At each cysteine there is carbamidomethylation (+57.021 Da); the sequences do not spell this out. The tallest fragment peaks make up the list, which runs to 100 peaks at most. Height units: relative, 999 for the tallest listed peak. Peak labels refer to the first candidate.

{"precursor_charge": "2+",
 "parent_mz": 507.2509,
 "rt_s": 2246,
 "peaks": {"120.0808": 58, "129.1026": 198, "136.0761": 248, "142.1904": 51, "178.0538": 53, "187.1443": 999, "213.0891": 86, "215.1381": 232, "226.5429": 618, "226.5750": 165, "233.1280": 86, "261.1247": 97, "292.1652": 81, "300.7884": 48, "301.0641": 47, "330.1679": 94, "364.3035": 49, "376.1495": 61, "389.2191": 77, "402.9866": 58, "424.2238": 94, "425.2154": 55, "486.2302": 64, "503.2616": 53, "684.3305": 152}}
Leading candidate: no peptide assigned
Neutral mass: 1012.487 Da

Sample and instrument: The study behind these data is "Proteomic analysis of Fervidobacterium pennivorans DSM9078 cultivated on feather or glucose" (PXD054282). Organism(s): Fervidobacterium pennivorans DSM 9078. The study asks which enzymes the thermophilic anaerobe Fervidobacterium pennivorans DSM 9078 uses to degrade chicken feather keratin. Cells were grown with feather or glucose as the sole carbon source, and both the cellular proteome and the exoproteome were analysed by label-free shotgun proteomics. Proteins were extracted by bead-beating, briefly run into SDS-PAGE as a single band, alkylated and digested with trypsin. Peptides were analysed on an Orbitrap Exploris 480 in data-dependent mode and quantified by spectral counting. The sample was digested using trypsin. Run on Orbitrap Exploris 480.